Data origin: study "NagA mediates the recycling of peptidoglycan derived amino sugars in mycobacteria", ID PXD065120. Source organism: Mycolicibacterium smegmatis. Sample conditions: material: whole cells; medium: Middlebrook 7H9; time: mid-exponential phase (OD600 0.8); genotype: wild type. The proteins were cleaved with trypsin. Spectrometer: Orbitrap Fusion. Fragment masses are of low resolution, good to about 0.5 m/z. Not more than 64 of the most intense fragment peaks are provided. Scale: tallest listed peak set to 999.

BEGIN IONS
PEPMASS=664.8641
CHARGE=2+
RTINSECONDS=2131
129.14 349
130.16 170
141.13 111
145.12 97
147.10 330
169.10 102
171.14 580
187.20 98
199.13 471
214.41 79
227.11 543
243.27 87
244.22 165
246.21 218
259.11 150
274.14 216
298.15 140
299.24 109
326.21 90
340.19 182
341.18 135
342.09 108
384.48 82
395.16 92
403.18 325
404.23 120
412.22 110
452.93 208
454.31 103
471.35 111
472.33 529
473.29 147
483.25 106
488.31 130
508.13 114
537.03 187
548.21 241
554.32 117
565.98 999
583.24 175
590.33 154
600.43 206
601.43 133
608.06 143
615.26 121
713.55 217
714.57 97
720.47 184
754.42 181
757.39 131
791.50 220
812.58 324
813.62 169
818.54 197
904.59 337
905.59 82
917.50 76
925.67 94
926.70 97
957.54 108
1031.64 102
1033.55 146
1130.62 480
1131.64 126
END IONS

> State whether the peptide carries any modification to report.
No modifications to list.

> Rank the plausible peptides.
VVPELAHTSTFK
P(correct): 0.99

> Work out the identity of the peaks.
129.14 y1-H2O+, 147.10 y1+, 171.14 a2+, 199.13 b2+, 395.16 y3+, 452.93 y8++, 565.98 y10++, 583.24 y5+, 720.47 y6+, 791.50 y7+, 904.59 y8+, 905.59 y8+ isotope, 917.50 b9-NH3+, 1033.55 y9+, 1130.62 y10+, 1131.64 y10+ isotope

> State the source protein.
Fatty-acid-CoA ligase FadD6 (fadD6, I7GER0), residues 533 to 544.

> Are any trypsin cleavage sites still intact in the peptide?
Zero.